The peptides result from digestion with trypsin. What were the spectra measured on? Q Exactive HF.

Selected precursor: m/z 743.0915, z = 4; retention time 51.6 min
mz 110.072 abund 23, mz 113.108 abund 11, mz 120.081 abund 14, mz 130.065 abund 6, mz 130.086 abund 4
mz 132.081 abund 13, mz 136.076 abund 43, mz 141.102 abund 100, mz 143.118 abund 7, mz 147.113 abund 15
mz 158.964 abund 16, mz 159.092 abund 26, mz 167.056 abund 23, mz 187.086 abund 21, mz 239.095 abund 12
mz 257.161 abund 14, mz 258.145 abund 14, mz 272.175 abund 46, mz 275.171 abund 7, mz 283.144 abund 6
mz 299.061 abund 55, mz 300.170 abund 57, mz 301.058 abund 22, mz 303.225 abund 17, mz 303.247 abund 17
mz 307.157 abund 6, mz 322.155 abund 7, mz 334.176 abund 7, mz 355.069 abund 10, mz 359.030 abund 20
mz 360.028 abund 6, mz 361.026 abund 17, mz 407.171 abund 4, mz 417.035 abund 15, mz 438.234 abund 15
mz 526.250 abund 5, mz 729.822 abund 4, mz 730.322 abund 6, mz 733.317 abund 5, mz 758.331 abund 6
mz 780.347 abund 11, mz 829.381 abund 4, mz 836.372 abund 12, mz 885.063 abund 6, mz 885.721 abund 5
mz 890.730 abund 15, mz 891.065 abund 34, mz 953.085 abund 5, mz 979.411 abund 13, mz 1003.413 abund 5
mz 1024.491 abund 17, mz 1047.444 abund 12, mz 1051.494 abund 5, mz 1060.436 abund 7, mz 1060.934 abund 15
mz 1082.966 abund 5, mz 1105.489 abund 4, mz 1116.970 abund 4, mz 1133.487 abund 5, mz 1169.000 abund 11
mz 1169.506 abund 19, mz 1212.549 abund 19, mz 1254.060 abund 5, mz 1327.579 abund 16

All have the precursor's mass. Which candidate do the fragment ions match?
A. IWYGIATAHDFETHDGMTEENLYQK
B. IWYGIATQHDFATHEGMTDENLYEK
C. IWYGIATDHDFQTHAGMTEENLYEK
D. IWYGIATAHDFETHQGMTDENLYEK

It is A, IWYGIATAHDFETHDGMTEENLYQK. Matched b and y ions by option: 14 for A, 9 for B, 8 for C and 10 for D.

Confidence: confident
Fragment matches: 300.170: b2, 272.175: a2, 136.076: imm. Y, 891.065: y23 3+ M+1, 159.092: imm. W, 110.072: imm. H, 1169.506: y20 2+ M+1, 1212.549: y10, 1024.491: y8, 1327.579: y11, 438.234: y3, 890.730: y23 3+, 147.113: y1, 257.161: y2-H2O, 258.145: y2-NH3, 120.081: imm. F, 836.372: y22 3+, 1047.444: y17 2+, 1169.000: y20 2+, 334.176: int YGI, 275.171: y2, 1254.060: y22 2+, 1133.487: y19 2+, 1082.966: y18 2+, 130.086: y1-NH3, 407.171: int WYG